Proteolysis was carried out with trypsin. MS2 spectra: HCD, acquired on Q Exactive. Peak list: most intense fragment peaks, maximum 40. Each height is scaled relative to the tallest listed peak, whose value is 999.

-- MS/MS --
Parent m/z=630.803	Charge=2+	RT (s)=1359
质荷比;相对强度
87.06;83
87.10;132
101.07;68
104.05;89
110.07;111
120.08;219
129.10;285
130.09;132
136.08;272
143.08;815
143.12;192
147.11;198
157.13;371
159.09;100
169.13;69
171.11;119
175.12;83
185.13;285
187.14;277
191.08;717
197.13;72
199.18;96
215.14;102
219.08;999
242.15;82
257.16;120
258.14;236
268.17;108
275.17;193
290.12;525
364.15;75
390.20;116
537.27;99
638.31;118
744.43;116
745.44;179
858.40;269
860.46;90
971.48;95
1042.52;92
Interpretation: SMALGYTFDQK (prob. 0.99)
Mods: none; Formula: C56H85N13O18S; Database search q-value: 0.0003; Observed mass: 1259.591 Da; Order not shown by the fragments: S1-M2, G5-Y6
Peak labels:
219.08  b2
191.08  a2
290.12  b3
157.13  int. AL-CO
185.13  int. AL
129.10  y1-H2O
136.08  immonium Y
858.40  y7
258.14  y2-NH3
120.08  immonium F
147.11  y1
275.17  y2
143.12  int. LG-CO
130.09  y1-NH3
257.16  y2-H2O
171.11  int. LG
638.31  y5
390.20  y3
537.27  y4
971.48  y8
1042.52  y9
104.05  immonium M
242.15  int. ALG
364.15  int. TFD
101.07  immonium Q